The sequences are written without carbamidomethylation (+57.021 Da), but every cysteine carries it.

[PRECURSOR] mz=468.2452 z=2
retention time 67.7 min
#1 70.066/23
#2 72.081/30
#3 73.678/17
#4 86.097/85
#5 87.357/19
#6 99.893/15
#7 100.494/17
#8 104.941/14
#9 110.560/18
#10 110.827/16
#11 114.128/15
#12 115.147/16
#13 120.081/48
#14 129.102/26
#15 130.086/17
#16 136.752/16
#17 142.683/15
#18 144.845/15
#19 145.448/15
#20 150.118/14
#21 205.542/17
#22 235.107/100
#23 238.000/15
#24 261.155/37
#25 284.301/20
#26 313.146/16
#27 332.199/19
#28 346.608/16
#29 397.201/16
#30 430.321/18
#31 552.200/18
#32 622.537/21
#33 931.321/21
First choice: LFGEVENK
Reliability: 60%
Also possible: another sequence or form, 40%
Measured neutral mass: 934.476 Da
Ion assignments:
86.10: imm. L/I
120.08: imm. F
261.16: b2
72.08: imm. V
129.10: y1-18
130.09: y1-17

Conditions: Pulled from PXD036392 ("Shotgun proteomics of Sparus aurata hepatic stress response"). Derived from Sparus aurata. Digestion was done with trypsin. What were the spectra measured on? Q Exactive.